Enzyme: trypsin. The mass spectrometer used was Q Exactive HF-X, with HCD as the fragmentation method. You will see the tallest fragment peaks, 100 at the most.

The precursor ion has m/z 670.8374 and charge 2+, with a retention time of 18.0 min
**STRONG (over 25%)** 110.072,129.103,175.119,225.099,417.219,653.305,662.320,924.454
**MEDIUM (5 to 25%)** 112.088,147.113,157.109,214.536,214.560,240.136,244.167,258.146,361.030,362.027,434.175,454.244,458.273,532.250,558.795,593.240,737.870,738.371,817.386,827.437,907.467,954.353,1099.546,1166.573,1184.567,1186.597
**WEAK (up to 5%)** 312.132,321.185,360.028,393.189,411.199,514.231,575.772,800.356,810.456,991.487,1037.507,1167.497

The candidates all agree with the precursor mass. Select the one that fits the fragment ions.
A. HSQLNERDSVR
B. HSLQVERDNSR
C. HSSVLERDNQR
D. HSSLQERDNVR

C, which is HSSVLERDNQR.

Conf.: firm
Assigned peaks:
110.072	imm H
112.088	imm R-17
157.109	y1-18
175.119	y1
225.099	b2
312.132	b3
393.189	b4-18
411.199	b4
417.219	y3
514.231	y4-18
532.250	y4
558.795	y9^2
662.320	precursor-17^2
800.356	y6-17
817.386	y6
924.454	b8
1099.546	y9-17
1166.573	b10
1186.597	y10-17